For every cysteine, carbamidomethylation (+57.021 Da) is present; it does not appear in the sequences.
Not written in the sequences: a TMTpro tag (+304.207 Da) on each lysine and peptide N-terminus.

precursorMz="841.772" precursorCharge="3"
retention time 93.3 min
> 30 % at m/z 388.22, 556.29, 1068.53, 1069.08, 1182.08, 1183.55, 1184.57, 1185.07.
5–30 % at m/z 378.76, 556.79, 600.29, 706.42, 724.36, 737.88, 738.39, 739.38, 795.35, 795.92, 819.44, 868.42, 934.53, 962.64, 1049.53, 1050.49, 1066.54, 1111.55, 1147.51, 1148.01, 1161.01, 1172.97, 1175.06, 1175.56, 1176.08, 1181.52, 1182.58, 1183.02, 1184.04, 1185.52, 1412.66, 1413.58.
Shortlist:
1. SSLNLDDFTDLIERPDGGVR (almost certain)
Molecular formula: C102[13C]7H176N28[15N]2O38
Calculated mass: 2522.2937 Da
Bond coverage: 10 of 19
Protein: Nicotinate-nucleotide--dimethylbenzimidazole phosphoribosyltransferase (cobT, A0A291Q6R8)
Protein's organism: Streptomyces formicae
Residues the ladder does not order: S2-N4, F8-D10, L11-E13, P15-D16, G17-V19
Ions assigned: y7++ at 378.76; y4+ at 388.22; y10++ at 556.29; y6+ at 600.29; b4+ at 706.42; y13++ at 737.88; y14++ at 795.35; b5+ at 819.44; y8-NH3+ at 868.42; b6+ at 934.53; b14++ at 962.64; b7+ at 1049.53; b7+ M+1 at 1050.49; y19++ at 1066.54; b16++ at 1068.53; y10+ at 1111.55; b19++ at 1175.06; b10+ at 1412.66; b10+ M+1 at 1413.58

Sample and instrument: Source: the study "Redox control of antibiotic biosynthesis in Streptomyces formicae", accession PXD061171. Species sampled: Streptomyces formicae. Sample details: material: whole-cell biomass; medium: SFM agar; time: 5 days growth. enzyme=trypsin. How were the spectra acquired? On Orbitrap Eclipse, using CID. Expect fragment mass errors of up to 0.5 m/z.